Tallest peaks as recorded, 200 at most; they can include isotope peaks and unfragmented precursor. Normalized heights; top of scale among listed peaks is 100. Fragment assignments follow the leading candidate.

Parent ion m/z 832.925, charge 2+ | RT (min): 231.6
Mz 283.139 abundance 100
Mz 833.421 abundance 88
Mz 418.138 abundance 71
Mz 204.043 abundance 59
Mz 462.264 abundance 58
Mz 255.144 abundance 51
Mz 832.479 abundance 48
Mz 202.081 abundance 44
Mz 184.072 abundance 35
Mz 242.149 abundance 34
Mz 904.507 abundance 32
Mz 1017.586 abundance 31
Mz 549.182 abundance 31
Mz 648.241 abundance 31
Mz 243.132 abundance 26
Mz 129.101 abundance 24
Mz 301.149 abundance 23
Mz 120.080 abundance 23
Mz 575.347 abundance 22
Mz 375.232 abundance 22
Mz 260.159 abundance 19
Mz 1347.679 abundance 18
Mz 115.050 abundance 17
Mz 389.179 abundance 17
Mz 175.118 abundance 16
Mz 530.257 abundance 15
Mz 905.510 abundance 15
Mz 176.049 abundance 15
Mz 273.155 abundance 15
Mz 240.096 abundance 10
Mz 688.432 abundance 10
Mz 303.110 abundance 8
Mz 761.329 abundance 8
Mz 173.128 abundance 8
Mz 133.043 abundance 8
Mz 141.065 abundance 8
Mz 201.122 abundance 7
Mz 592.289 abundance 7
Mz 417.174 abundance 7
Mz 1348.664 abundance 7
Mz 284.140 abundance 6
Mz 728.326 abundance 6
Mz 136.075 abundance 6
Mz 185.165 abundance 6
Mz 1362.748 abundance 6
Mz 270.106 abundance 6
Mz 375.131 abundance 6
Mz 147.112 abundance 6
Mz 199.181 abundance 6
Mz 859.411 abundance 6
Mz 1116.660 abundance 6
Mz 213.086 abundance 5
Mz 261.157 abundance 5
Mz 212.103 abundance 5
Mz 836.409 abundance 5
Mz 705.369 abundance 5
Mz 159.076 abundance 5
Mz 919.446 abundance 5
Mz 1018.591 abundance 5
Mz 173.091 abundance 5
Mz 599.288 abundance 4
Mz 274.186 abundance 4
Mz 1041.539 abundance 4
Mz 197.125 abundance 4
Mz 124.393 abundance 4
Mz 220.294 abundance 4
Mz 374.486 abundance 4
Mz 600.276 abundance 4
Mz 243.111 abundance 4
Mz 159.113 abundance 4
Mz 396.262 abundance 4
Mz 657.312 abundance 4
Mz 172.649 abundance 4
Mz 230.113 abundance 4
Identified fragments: y1 at 175.118, y2 at 274.186, y3 at 375.232, y4 at 462.264, y5 at 575.347, y6 at 688.432, y8 at 904.507, y9 at 1017.586, y10 at 1116.660, b1 at 204.043, b2 at 303.110, b3 at 418.138, b4 at 549.182, b5 at 648.241, b6 at 761.329, a1 at 176.049, imm. C(cam) at 133.043, y8 13C at 905.510, y9 13C at 1018.591
Call: [Carbamyl]-C[Carbamidomethyl]VDMVISELISTVR
Posterior probability: 0.90
Close rivals: nothing close
Modifications: carbamylation on the N-terminus and carbamidomethylation on C1 | Formula: C69H121N19O24S2 | Monoisotopic mass: 1663.8273 Da | Protein match: Dynamin-1 (DNM1, Q05193) | Residues: 427-440 | Protein's organism: Homo sapiens | Neutral mass: 1663.835 Da

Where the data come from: Sample species: Homo sapiens. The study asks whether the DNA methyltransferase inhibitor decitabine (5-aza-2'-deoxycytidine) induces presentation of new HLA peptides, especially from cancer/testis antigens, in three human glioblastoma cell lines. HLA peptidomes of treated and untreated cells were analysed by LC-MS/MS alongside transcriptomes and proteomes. Sample details: material: glioblastoma cell line cells. For these spectra the fragmentation method was HCD.